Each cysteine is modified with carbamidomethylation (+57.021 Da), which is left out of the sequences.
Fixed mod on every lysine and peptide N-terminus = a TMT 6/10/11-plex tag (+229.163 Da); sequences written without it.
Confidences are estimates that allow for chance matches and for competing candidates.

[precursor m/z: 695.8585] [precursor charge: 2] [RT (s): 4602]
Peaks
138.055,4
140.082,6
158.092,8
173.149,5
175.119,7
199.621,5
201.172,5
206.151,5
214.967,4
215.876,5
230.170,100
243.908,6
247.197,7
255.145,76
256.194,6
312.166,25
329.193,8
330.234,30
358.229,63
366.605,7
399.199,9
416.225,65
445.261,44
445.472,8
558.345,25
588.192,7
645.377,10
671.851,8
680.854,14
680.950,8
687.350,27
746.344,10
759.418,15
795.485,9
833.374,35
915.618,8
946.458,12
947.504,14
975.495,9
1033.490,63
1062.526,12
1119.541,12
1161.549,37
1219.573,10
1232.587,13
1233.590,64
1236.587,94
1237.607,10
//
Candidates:
1) QSISNSESGPR	99%
Formula: C53[13C]4H96N17[15N]O22 | Calculated monoisotopic mass: 1389.7051 Da | Precursor mass error: -1.9 ppm | Matched intensity: 66% | Cleavages seen: 9 of 10 | From protein: NADPH oxidase 2 (CYBB, P04839) | Residues: 549-559 | Organism: Homo sapiens | Measured neutral mass: 1389.702 Da | Order taken from the database: S6-E7
Identified fragments: {"intact tag": 230.170, "y2-NH3": 255.145, "y4": 416.225, "b1": 358.229, "y10": 1033.490, "b2": 445.261, "y8": 833.374, "a1": 330.234, "parent-NH3^2": 687.350, "b3": 558.345, "y3-NH3": 312.166, "b5": 759.418, "a7": 947.504, "y9": 946.458, "b8": 1062.526, "b9": 1119.541, "y7": 746.344, "b4": 645.377, "b7": 975.495, "y4-NH3": 399.199, "y1-NH3": 158.092, "y3": 329.193, "y1": 175.119}

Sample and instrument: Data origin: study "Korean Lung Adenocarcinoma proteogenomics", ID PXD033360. The sample comes from Homo sapiens. Sample details: material: lung tissue; clinical group: never-smoker lung adenocarcinoma without EGFR or ALK alteration; extract: tryptic peptides, high-pH reversed-phase fraction, global proteome; fraction: 19. enzyme=trypsin. Recorded with HCD fragmentation (instrument: Q Exactive).